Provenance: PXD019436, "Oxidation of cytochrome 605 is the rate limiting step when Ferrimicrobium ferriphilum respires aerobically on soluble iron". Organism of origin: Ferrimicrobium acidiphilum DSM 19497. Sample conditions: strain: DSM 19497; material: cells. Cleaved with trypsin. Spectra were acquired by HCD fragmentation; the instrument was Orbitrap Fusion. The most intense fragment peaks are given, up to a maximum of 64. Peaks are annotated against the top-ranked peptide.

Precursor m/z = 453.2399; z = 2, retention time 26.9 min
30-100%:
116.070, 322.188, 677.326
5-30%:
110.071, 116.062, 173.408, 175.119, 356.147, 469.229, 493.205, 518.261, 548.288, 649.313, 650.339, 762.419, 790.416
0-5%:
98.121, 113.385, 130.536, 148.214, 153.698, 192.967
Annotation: 110.071 (imm(H)) | 116.070 (y1) | 322.188 (b3) | 356.147 (int(PEE)) | 469.229 (y4-H2O) | 493.205 (int(HPEE)) | 548.288 (b5) | 677.326 (b6) | 762.419 (a7) | 790.416 (b7)
Call: IAHPEELP
Confidence: high
Calculated mass: 904.4654 Da; Precursor error: -0.2 ppm; Matched intensity: 75%; Source protein: CDP-diacylglycerol--glycerol-3-phosphate 3-phosphatidyltransferase (pgsA, A0A0D8FYW2); Protein positions: 189-196; Taxon: Ferrimicrobium acidiphilum; Order taken from the database: I1-H3, P4-E5